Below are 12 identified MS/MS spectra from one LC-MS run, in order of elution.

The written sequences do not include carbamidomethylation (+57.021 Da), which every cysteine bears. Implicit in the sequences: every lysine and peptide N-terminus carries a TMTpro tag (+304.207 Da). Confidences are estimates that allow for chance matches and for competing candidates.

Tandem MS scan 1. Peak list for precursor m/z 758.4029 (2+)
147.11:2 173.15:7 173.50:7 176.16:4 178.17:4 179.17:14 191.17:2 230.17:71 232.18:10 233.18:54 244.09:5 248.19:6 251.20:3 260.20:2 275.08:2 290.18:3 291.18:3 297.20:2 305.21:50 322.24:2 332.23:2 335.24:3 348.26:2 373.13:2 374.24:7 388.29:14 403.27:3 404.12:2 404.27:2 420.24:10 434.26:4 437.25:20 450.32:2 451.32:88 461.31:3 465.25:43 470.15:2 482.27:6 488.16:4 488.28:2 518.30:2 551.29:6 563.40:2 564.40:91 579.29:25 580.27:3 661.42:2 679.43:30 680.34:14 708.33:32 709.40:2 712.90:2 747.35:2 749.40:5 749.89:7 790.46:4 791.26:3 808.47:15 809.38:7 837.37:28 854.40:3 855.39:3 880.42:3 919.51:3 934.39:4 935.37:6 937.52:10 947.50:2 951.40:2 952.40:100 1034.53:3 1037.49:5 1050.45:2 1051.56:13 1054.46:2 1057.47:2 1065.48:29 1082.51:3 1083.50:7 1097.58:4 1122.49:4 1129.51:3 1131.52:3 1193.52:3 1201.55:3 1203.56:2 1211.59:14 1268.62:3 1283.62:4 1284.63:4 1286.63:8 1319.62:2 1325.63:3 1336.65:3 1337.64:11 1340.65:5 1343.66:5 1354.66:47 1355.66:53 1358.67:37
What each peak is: 451.32 -> y1 +K; 564.40 -> y2 +L; 679.43 -> y3 +D; 808.47 -> y4 +E; 937.52 -> y5 +E; 1051.56 -> y6 +N; 465.25 -> b1 +C; 579.29 -> b2 +N; 708.33 -> b3 +E; 837.37 -> b4 +E; 952.40 -> b5 +D; 1065.48 -> b6 +L; 661.42 -> y3-H2O; 790.46 -> y4-H2O; 919.51 -> y5-H2O; 1034.53 -> y6-NH3; 934.39 -> b5-H2O; 935.37 -> b5-NH3; 437.25 -> a1; 551.29 -> a2; 680.34 -> a3; 809.38 -> a4; 1037.49 -> a6; 749.40 -> p-H2O^2+; 749.89 -> p-NH3^2+; 244.09 -> int NE; 373.13 -> int NEE; 488.16 -> int NEED; 305.21 -> tag ion
Sequence: CNEEDLK
Confidence in the match: high
Elemental formula: C51[13C]14H108N12[15N]4O22S; Calculated mass: 1514.7896 Da

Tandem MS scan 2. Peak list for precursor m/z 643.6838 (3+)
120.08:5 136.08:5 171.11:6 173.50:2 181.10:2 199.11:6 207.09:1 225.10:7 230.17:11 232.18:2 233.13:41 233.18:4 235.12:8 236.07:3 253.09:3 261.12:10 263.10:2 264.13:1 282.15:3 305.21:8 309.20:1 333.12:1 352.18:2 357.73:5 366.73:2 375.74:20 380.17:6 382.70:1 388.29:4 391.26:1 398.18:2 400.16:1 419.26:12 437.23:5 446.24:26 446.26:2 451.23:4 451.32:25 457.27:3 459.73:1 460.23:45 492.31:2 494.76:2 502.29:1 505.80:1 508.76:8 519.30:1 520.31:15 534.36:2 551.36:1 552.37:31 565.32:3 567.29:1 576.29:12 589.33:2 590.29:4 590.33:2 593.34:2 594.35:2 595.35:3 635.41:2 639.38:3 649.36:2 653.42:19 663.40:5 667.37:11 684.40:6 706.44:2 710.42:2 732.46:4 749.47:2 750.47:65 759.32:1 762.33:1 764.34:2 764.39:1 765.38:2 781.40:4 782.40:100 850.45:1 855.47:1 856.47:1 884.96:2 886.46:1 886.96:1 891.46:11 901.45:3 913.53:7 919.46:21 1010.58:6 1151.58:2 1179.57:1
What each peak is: 451.32 -> y1 +K; 552.37 -> y2 +T; 653.42 -> y3 +T; 750.47 -> y4 +P; 375.74 -> y4^2+; 913.53 -> y5 +Y; 457.27 -> y5^2+; 1010.58 -> y6 +P; 505.80 -> y6^2+; 419.26 -> b1 +N; 520.31 -> b2 +T; 667.37 -> b3 +F; 782.40 -> b4 +D; 919.46 -> b5 +H; 460.23 -> b5^2+; 508.76 -> b6^2+ +P; 1179.57 -> b7 +Y; 590.29 -> b7^2+; 534.36 -> y2-H2O; 635.41 -> y3-H2O; 732.46 -> y4-H2O; 366.73 -> y4-H2O^2+; 565.32 -> y7-H2O^2+; 502.29 -> b2-H2O; 649.36 -> b3-H2O; 764.39 -> b4-H2O; 765.38 -> b4-NH3; 901.45 -> b5-H2O; 451.23 -> b5-H2O^2+; 391.26 -> a1; 492.31 -> a2; 639.38 -> a3; 891.46 -> a5; 1151.58 -> a7; 171.11 -> int PT-CO; 181.10 -> int PT-H2O; 199.11 -> int PT; 225.10 -> int DH-CO; 233.13 -> int PY-CO; 235.12 -> int HP; 253.09 -> int DH; 261.12 -> int PY; 263.10 -> int FD; 398.18 -> int HPY; 400.16 -> int FDH; 120.08 -> imm. F; 136.08 -> imm. Y; 305.21 -> tag ion
Sequence: NTFDHPYPTTK
Confidence in the match: high
Elemental formula: C76[13C]14H135N17[15N]4O25; Calculated mass: 1928.0289 Da

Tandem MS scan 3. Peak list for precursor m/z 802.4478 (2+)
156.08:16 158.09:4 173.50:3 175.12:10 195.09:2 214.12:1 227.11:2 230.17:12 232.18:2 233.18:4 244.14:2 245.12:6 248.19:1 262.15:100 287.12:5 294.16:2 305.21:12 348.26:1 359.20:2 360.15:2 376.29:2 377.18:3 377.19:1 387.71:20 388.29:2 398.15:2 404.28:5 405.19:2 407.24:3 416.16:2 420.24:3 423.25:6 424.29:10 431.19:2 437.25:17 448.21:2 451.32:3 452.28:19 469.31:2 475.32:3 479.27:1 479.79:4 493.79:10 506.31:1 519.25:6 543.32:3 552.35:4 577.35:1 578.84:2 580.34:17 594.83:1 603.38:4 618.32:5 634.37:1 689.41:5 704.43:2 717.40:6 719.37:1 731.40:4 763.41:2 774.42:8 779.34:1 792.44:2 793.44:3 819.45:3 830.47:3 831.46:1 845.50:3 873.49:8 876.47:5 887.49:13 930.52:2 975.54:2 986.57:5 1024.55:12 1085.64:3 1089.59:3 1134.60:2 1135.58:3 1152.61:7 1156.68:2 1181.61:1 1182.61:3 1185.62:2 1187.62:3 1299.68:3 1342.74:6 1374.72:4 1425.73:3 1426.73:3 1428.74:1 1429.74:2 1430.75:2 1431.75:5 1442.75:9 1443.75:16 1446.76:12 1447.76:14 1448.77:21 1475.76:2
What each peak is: 175.12 -> y1 +R; 262.15 -> y2 +S; 377.18 -> y3 +D; 448.21 -> y4 +A; 519.25 -> y5 +A; 618.32 -> y6 +V; 731.40 -> y7 +I; 830.47 -> y8 +V; 887.49 -> y9 +G; 1024.55 -> y10 +H; 1152.61 -> y11 +Q; 452.28 -> b1 +F; 580.34 -> b2 +Q; 717.40 -> b3 +H; 774.42 -> b4 +G; 873.49 -> b5 +V; 986.57 -> b6 +I; 493.79 -> b6^2+; 1085.64 -> b7 +V; 543.32 -> b7^2+; 1156.68 -> b8 +A; 578.84 -> b8^2+; 1342.74 -> b10 +AD; 158.09 -> y1-NH3; 244.14 -> y2-H2O; 245.12 -> y2-NH3; 360.15 -> y3-NH3; 431.19 -> y4-NH3; 1134.60 -> y11-H2O; 1135.58 -> y11-NH3; 424.29 -> a1; 552.35 -> a2; 689.41 -> a3; 845.50 -> a5; 793.44 -> p-H2O^2+; 195.09 -> int HG; 294.16 -> int HGV; 407.24 -> int HGVI; 305.21 -> tag ion
Sequence: FQHGVIVAADSR
Confidence in the match: high
Elemental formula: C65[13C]7H115N19[15N]2O20; Calculated mass: 1602.8803 Da

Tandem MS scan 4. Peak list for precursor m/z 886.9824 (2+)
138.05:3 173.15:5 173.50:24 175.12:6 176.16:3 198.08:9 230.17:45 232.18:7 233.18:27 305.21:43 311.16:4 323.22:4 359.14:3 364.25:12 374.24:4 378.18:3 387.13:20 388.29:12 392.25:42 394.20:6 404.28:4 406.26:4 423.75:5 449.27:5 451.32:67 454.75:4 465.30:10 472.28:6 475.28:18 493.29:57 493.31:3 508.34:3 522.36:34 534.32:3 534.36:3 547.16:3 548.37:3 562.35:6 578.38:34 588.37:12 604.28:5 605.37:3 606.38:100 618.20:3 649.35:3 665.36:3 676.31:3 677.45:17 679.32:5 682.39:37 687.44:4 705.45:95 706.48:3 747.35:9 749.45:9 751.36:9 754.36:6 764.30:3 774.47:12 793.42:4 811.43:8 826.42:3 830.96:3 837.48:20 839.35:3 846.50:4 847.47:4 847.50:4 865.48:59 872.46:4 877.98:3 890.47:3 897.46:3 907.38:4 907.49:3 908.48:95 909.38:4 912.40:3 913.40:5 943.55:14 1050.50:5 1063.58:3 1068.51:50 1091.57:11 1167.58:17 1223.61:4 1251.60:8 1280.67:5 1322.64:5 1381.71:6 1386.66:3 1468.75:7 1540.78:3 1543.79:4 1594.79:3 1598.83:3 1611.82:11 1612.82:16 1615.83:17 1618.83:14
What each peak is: 451.32 -> y1 +K; 522.36 -> y2 +A; 682.39 -> y3 +C; 811.43 -> y4 +E; 908.48 -> y5 +P; 454.75 -> y5^2+; 1068.51 -> y6 +C; 1167.58 -> y7 +V; 1280.67 -> y8 +L; 1381.71 -> y9 +T; 392.25 -> b1 +S; 493.29 -> b2 +T; 606.38 -> b3 +L; 705.45 -> b4 +V; 865.48 -> b5 +C; 1091.57 -> b7 +PE; 1251.60 -> b8 +C; 1322.64 -> b9 +A; 665.36 -> y3-NH3; 793.42 -> y4-H2O; 890.47 -> y5-H2O; 1050.50 -> y6-H2O; 475.28 -> b2-H2O; 588.37 -> b3-H2O; 687.44 -> b4-H2O; 847.47 -> b5-H2O; 364.25 -> a1; 465.30 -> a2; 578.38 -> a3; 677.45 -> a4; 837.48 -> a5; 1063.58 -> a7; 1223.61 -> a8; 877.98 -> p-H2O^2+; 387.13 -> int CPE; 547.16 -> int CPEC; 305.21 -> tag ion
Sequence: STLVCPECAK
Confidence in the match: high
Elemental formula: C63[13C]14H131N15[15N]4O23S2; Calculated mass: 1771.9458 Da

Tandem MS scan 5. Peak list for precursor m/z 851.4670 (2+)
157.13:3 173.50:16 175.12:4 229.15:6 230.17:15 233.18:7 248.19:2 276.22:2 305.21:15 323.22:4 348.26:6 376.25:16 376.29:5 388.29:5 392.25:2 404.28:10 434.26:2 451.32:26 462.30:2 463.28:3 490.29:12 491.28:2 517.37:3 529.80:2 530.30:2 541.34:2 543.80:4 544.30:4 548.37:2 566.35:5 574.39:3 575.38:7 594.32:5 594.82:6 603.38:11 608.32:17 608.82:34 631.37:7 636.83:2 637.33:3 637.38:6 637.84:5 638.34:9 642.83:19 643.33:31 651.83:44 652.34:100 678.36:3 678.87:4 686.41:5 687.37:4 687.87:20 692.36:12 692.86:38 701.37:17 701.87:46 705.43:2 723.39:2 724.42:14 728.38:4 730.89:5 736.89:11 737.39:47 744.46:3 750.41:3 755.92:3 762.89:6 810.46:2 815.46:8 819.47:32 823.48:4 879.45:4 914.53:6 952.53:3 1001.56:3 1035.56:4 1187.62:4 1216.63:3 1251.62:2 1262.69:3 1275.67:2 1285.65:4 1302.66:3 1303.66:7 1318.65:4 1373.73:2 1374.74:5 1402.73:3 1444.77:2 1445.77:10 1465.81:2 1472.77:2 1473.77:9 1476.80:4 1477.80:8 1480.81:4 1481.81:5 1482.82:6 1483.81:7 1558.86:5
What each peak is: 451.32 -> y1 +K; 566.35 -> y2 +D; 637.38 -> y3 +A; 724.42 -> y4 +S; 823.48 -> y5 +V; 952.53 -> y6 +E; 376.25 -> b1 +A; 490.29 -> b2 +N; 603.38 -> b3 +L; 750.41 -> b4 +M(ox); 879.45 -> b5 +E; 1251.62 -> b9; 1035.56 -> y7-CH4SO; 1262.69 -> y9-CH4SO; 686.41 -> b4-CH4SO; 815.46 -> b5-CH4SO; 914.53 -> b6-CH4SO; 1001.56 -> b7-CH4SO; 1187.62 -> b9-CH4SO; 348.26 -> a1; 462.30 -> a2; 575.38 -> a3; 819.47 -> p-CH4SO^2+; 305.21 -> tag ion
Sequence: ANLM(ox)EVSADK
Confidence in the match: fairly high
Elemental formula: C60[13C]14H126N14[15N]4O24S; Calculated mass: 1700.9264 Da

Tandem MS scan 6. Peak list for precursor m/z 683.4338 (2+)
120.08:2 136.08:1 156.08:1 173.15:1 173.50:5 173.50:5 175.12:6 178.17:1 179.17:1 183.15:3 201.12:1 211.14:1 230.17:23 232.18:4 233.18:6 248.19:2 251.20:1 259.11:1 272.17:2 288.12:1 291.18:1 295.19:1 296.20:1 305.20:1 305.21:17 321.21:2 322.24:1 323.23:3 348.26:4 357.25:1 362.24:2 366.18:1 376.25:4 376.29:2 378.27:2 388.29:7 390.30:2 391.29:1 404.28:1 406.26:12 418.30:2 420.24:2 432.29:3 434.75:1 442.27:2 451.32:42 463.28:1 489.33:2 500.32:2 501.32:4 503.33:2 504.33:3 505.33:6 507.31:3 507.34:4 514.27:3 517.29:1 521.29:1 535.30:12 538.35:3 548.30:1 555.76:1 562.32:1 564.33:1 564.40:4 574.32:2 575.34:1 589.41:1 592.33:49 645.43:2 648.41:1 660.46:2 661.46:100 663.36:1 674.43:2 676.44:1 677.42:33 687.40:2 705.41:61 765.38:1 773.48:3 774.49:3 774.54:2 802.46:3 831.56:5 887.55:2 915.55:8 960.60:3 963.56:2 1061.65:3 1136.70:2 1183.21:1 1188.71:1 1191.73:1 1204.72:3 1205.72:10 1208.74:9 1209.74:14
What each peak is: 451.32 -> y1 +K; 564.40 -> y2 +I; 661.46 -> y3 +P; 774.54 -> y4 +I; 960.60 -> y6 +DA; 406.26 -> b1 +T; 521.29 -> b2 +D; 592.33 -> b3 +A; 705.41 -> b4 +I; 802.46 -> b5 +P; 915.55 -> b6 +I; 574.32 -> b3-H2O; 687.40 -> b4-H2O; 378.27 -> a1; 564.33 -> a3; 677.42 -> a4; 887.55 -> a6; 674.43 -> p-H2O^2+; 183.15 -> int IP-CO; 211.14 -> int IP; 305.21 -> tag ion
Sequence: TDAIPIK
Confidence in the match: fairly high
Elemental formula: C50[13C]14H110N10[15N]4O17; Calculated mass: 1364.8524 Da

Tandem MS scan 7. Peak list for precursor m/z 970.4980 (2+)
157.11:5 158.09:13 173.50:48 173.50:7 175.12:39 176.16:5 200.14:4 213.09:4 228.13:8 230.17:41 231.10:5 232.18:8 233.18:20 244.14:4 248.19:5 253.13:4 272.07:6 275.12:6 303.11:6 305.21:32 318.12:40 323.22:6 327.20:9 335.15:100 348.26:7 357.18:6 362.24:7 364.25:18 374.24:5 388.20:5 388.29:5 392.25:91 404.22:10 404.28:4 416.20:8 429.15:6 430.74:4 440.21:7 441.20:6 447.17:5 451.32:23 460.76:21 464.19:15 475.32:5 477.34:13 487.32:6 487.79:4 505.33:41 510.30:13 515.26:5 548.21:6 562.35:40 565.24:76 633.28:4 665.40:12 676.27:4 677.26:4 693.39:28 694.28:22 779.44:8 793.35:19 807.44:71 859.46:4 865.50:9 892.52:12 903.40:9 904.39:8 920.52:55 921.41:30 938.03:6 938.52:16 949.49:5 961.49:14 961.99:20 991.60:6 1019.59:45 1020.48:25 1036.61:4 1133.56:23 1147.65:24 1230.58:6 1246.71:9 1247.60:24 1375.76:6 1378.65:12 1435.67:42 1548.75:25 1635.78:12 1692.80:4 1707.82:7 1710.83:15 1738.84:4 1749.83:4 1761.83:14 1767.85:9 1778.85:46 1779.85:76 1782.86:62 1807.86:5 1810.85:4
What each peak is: 175.12 -> y1 +R; 335.15 -> y2 +C; 464.19 -> y3 +E; 565.24 -> y4 +T; 694.28 -> y5 +E; 793.35 -> y6 +V; 921.41 -> y7 +Q; 1020.48 -> y8 +V; 1133.56 -> y9 +L; 1247.60 -> y10 +N; 1378.65 -> y11 +M; 1435.67 -> y12 +G; 1548.75 -> y13 +L; 392.25 -> b1 +S; 505.33 -> b2 +L; 562.35 -> b3 +G; 693.39 -> b4 +M; 807.44 -> b5 +N; 920.52 -> b6 +L; 1019.59 -> b7 +V; 1147.65 -> b8 +Q; 1246.71 -> b9 +V; 1375.76 -> b10 +E; 157.11 -> y1-H2O; 158.09 -> y1-NH3; 318.12 -> y2-NH3; 447.17 -> y3-NH3; 548.21 -> y4-NH3; 676.27 -> y5-H2O; 677.26 -> y5-NH3; 903.40 -> y7-H2O; 904.39 -> y7-NH3; 1230.58 -> y10-NH3; 487.32 -> b2-H2O; 364.25 -> a1; 477.34 -> a2; 665.40 -> a4; 779.44 -> a5; 892.52 -> a6; 991.60 -> a7; 961.49 -> p-H2O^2+; 961.99 -> p-NH3^2+; 200.14 -> int NL-CO; 213.09 -> int ET-H2O; 228.13 -> int NL; 231.10 -> int ET; 303.11 -> int GMN; 327.20 -> int NLV; 357.18 -> int QVE; 416.20 -> int LGMN; 305.21 -> tag ion
Sequence: SLGMNLVQVETECR
Confidence in the match: high
Elemental formula: C74[13C]7H139N21[15N]2O27S2; Calculated mass: 1938.9828 Da

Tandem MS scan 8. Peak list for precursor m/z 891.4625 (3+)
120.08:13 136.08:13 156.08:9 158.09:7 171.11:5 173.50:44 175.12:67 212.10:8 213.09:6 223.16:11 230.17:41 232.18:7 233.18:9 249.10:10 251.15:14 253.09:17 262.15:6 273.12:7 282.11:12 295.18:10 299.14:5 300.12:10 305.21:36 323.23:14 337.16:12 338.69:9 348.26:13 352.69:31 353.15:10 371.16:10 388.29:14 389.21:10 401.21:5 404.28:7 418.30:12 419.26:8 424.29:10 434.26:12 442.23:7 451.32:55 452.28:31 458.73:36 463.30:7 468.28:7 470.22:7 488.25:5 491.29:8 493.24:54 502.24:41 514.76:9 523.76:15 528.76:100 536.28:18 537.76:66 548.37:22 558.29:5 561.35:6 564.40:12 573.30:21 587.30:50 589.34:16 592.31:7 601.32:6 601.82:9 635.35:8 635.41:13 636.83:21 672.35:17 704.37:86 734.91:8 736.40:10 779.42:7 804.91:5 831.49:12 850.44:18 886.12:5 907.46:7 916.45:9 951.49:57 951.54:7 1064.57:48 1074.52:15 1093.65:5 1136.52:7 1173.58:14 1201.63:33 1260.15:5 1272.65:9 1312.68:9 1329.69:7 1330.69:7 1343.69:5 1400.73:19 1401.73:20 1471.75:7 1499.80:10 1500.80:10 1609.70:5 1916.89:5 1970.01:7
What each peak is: 175.12 -> y1 +R; 389.21 -> y3 +VD; 536.28 -> y4 +F; 635.35 -> y5 +V; 736.40 -> y6 +T; 850.44 -> y7 +N; 951.49 -> y8 +T; 1064.57 -> y9 +L; 1201.63 -> y10 +H; 601.32 -> y10^2+; 1329.69 -> y11 +Q; 1400.73 -> y12 +A; 1499.80 -> y13 +V; 452.28 -> b1 +F; 589.34 -> b2 +H; 295.18 -> b2^2+; 704.37 -> b3 +D; 352.69 -> b3^2+; 401.21 -> b4^2+ +P; 916.45 -> b5 +D; 458.73 -> b5^2+; 502.24 -> b6^2+ +S; 1074.52 -> b7 +A; 537.76 -> b7^2+; 1173.58 -> b8 +V; 587.30 -> b8^2+; 1272.65 -> b9 +V; 636.83 -> b9^2+; 1343.69 -> b10 +A; 672.35 -> b10^2+; 1471.75 -> b11 +Q; 804.91 -> b12^2+ +H; 158.09 -> y1-NH3; 273.12 -> y2-NH3; 592.31 -> y10-H2O^2+; 493.24 -> b6-H2O^2+; 528.76 -> b7-H2O^2+; 424.29 -> a1; 561.35 -> a2; 171.11 -> int AV; 213.09 -> int DP; 223.16 -> int HL-CO; 251.15 -> int HL; 253.09 -> int HD; 282.11 -> int PDS-H2O; 300.12 -> int PDS; 337.16 -> int AQH; 371.16 -> int PDSA; 470.22 -> int PDSAV; 120.08 -> imm. F; 305.21 -> tag ion; 601.82 -> y10^2+ iso1; 1330.69 -> y11 iso1; 1401.73 -> y12 iso1; 1500.80 -> y13 iso1
Sequence: FHDPDSAVVAQHLTNTVFVDR
Confidence in the match: high
Elemental formula: C113[13C]7H183N31[15N]2O36; Calculated mass: 2671.3679 Da

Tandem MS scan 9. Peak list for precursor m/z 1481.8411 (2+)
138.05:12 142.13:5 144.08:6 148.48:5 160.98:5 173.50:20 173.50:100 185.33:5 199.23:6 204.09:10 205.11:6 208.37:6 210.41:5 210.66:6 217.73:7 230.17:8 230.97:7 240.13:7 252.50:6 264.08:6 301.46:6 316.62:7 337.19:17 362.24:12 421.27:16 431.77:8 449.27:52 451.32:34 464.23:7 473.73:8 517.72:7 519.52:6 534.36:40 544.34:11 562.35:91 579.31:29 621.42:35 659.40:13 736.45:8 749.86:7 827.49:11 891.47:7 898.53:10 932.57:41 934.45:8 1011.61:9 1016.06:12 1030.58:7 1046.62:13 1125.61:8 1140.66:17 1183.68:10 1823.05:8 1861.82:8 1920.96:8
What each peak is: 451.32 -> y1 +K; 621.42 -> y3 +GI; 736.45 -> y4 +D; 932.57 -> y6 +PV; 1046.62 -> y7 +N; 1183.68 -> y8 +H; 362.24 -> b1 +G; 449.27 -> b2 +S; 562.35 -> b3 +L; 659.40 -> b4 +P; 827.49 -> b6 +PA; 898.53 -> b7 +A; 1011.61 -> b8 +L; 1140.66 -> b9 +E; 1016.06 -> b17^2+; 544.34 -> b3-H2O; 421.27 -> a2; 534.36 -> a3; 240.13 -> int PAA; 337.19 -> int PPAA; 579.31 -> int PPAALE
Sequence: GSLPPAALEPQTTVIHNPVDGIK
Confidence in the match: high
Elemental formula: C121[13C]14H222N30[15N]4O39; Calculated mass: 2961.6785 Da

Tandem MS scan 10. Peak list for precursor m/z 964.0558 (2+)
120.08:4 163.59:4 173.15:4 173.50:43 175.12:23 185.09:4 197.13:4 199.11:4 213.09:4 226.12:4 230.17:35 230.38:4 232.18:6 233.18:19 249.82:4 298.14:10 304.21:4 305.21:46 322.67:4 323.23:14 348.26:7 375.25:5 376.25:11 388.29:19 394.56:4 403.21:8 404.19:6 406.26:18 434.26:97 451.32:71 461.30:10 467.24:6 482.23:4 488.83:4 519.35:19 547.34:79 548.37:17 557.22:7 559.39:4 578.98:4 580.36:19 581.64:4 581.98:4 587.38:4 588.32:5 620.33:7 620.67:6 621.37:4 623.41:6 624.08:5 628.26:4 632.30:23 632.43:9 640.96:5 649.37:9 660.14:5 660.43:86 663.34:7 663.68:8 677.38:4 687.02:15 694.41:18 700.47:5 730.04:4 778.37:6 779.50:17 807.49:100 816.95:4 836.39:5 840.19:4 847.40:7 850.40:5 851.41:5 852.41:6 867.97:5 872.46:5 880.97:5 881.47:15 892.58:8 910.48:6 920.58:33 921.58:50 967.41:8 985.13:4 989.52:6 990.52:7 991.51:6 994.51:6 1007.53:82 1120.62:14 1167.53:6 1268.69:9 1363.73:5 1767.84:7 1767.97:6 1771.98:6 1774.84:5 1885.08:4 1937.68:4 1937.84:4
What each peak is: 451.32 -> y1 +K; 580.36 -> y2 +E; 694.41 -> y3 +N; 910.48 -> y5 +SE; 1007.53 -> y6 +P; 1120.62 -> y7 +I; 434.26 -> b1 +E; 547.34 -> b2 +I; 660.43 -> b3 +L; 807.49 -> b4 +F; 920.58 -> b5 +I; 677.38 -> y3-NH3; 989.52 -> y6-H2O; 1363.73 -> y9-NH3; 406.26 -> a1; 519.35 -> a2; 632.43 -> a3; 779.50 -> a4; 892.58 -> a5; 185.09 -> int PS; 557.22 -> int PSENE; 120.08 -> imm. F; 305.21 -> tag ion; 990.52 -> y6-H2O iso1
Sequence: EILFIPSENEK
Confidence in the match: high
Elemental formula: C76[13C]14H145N15[15N]4O26; Calculated mass: 1926.0959 Da
Further peaks fit a co-eluting peptide: ACLISLGYDVENDR, 2+, precursor 964.99. Ions: 175.12 -> y1; 404.19 -> y3; 632.30 -> y5; 649.37 -> b3; 967.41 -> y8; 1167.53 -> y10

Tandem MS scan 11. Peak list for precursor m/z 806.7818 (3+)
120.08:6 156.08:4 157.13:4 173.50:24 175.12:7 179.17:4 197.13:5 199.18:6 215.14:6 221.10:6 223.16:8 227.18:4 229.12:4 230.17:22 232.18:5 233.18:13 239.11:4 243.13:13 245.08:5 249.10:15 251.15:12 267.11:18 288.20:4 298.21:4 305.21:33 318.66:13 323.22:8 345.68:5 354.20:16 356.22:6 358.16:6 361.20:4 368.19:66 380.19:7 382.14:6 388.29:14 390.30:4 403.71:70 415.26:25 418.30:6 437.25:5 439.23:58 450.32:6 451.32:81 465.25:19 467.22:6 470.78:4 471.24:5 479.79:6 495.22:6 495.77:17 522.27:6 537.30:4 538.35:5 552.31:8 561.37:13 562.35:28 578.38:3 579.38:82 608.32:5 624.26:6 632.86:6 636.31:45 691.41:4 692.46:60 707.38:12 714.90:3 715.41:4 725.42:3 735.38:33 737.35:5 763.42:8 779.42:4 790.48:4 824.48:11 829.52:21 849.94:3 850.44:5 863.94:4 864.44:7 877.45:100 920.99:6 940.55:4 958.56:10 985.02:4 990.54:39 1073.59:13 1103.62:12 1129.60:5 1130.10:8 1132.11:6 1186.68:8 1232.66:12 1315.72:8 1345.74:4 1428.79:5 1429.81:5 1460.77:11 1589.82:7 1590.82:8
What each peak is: 451.32 -> y1 +K; 579.38 -> y2 +Q; 692.46 -> y3 +L; 829.52 -> y4 +H; 415.26 -> y4^2+; 958.56 -> y5 +E; 479.79 -> y5^2+; 1073.59 -> y6 +D; 537.30 -> y6^2+; 1186.68 -> y7 +L; 1315.72 -> y8 +E; 1428.79 -> y9 +L; 714.90 -> y9^2+; 465.25 -> b1 +C; 522.27 -> b2 +G; 636.31 -> b3 +N; 735.38 -> b4 +V; 877.45 -> b6 +AA; 990.54 -> b7 +I; 1103.62 -> b8 +L; 1232.66 -> b9 +E; 1345.74 -> b10 +L; 1460.77 -> b11 +D; 1589.82 -> b12 +E; 863.94 -> b13^2+ +H; 561.37 -> y2-H2O; 562.35 -> y2-NH3; 940.55 -> y5-H2O; 470.78 -> y5-H2O^2+; 437.25 -> a1; 608.32 -> a3; 707.38 -> a4; 199.18 -> int IL-CO; 215.14 -> int LE-CO; 223.16 -> int HL-CO; 227.18 -> int IL; 229.12 -> int LD; 239.11 -> int EH-CO; 243.13 -> int LE; 245.08 -> int DE; 249.10 -> int EH-H2O; 251.15 -> int HL; 267.11 -> int EH; 298.21 -> int AIL; 356.22 -> int ILE; 358.16 -> int ELD; 380.19 -> int EHL; 382.14 -> int DEH; 471.24 -> int LELD; 495.22 -> int LDEH; 305.21 -> tag ion; 715.41 -> y9^2+ iso1; 864.44 -> b13^2+ iso1; 1429.81 -> y9 iso1; 1590.82 -> b12 iso1
Sequence: CGNVAAILELDEHLQK
Confidence in the match: high
Elemental formula: C93[13C]14H178N24[15N]4O32S; Calculated mass: 2417.3234 Da

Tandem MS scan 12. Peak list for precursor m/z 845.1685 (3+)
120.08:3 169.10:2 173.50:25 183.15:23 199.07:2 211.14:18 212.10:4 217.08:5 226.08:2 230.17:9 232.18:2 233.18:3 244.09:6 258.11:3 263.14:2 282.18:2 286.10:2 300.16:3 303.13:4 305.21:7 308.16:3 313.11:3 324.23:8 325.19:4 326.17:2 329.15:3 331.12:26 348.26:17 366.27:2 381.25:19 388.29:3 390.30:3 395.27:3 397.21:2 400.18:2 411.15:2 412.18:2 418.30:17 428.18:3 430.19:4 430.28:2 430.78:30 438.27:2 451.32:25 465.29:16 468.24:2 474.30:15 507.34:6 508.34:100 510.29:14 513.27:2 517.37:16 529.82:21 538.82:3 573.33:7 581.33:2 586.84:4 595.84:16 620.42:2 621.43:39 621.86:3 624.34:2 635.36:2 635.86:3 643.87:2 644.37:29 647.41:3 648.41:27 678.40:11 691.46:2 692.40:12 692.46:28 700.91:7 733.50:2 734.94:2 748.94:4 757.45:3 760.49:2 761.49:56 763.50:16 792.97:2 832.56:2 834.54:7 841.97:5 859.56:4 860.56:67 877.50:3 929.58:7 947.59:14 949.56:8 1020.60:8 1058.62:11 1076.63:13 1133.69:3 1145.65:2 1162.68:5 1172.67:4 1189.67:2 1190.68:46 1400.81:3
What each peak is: 451.32 -> y1 +K; 508.34 -> y2 +G; 621.43 -> y3 +L; 692.46 -> y4 +A; 763.50 -> y5 +A; 834.54 -> y6 +A; 949.56 -> y7 +D; 1020.60 -> y8 +A; 1133.69 -> y9 +L; 418.30 -> b1 +I; 517.37 -> b2 +V; 648.41 -> b3 +M; 761.49 -> b4 +L; 860.56 -> b5 +V; 947.59 -> b6 +S; 1076.63 -> b7 +E; 1190.68 -> b8 +N; 1400.81 -> b10 +PL; 929.58 -> b6-H2O; 1172.67 -> b8-H2O; 390.30 -> a1; 733.50 -> a4; 832.56 -> a5; 1162.68 -> a8; 183.15 -> int PL-CO; 199.07 -> int SE-H2O; 211.14 -> int PL; 212.10 -> int NP; 217.08 -> int SE; 226.08 -> int EN-H2O; 244.09 -> int EN; 258.11 -> int ADA; 300.16 -> int LAD; 313.11 -> int SEN-H2O; 324.23 -> int PLL; 325.19 -> int NPL; 329.15 -> int ADAA; 331.12 -> int SEN; 395.27 -> int PLLA; 428.18 -> int SENP; 430.19 -> int VSEN; 438.27 -> int NPLL; 510.29 -> int PLLAD; 581.33 -> int PLLADA; 305.21 -> tag ion
Sequence: IVMLVSENPLLADAAALGK
Confidence in the match: high
Elemental formula: C102[13C]14H199N23[15N]4O32S; Calculated mass: 2532.4846 Da

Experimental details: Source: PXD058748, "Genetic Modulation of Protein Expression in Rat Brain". organism=Rattus norvegicus. Recorded for this sample: material: whole brain. Cleaved with trypsin. Spectra were acquired by HCD fragmentation; the instrument was Orbitrap Fusion.